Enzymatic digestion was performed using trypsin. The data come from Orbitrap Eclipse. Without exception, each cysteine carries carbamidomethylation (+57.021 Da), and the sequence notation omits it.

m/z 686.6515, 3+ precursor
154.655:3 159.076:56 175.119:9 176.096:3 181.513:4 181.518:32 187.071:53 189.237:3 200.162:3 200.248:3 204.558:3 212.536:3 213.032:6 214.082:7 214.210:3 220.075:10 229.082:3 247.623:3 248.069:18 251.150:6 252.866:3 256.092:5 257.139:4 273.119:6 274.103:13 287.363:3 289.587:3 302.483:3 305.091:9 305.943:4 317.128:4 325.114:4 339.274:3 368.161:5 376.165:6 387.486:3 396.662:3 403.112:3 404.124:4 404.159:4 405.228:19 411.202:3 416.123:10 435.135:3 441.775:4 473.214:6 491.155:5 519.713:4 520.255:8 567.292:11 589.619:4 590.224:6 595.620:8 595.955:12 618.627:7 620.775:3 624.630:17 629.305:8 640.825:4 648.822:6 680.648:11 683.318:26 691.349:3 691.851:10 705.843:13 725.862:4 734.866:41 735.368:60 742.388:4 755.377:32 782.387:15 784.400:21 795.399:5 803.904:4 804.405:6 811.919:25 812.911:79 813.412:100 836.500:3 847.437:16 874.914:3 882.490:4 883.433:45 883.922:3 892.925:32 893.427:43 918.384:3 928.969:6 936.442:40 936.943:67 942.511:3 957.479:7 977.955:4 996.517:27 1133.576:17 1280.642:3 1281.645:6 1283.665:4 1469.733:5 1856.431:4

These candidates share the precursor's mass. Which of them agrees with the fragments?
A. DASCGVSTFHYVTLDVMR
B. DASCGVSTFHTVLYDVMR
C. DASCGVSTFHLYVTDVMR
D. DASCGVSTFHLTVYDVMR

The answer is DASCGVSTFHLTVYDVMR, option D. For the b and y ions, the match counts are 18 for A, 19 for B, 19 for C and 21 for D.

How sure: 0.99
Peak annotations: 175.12 = y1, 405.23 = y3, 520.26 = y4, 683.32 = y5, 782.39 = y6, 883.43 = y7, 996.52 = y8, 1133.58 = y9, 567.29 = y9^2, 1280.64 = y10, 640.83 = y10^2, 691.35 = y11^2, 734.87 = y12^2, 784.40 = y13^2, 812.91 = y14^2, 892.93 = y15^2, 595.62 = y15^3, 936.44 = y16^2, 624.63 = y16^3, 187.07 = b2, 274.10 = b3, 491.16 = b5, 590.22 = b6, 725.86 = y12-H2O^2, 803.90 = y14-H2O^2, 804.41 = y14-NH3^2, 883.92 = y15-H2O^2, 256.09 = b3-H2O, 416.12 = b4-H2O, 159.08 = a2, 680.65 = prec-H2O^3, 220.08 = internal SC-CO, 248.07 = internal SC, 251.15 = internal HL, 305.09 = internal SCG, 317.13 = internal CGV, 404.16 = internal SCGV, 473.21 = internal STFH, 595.96 = y15^3 13C, 735.37 = y12^2 13C, 813.41 = y14^2 13C, 893.43 = y15^2 13C, 936.94 = y16^2 13C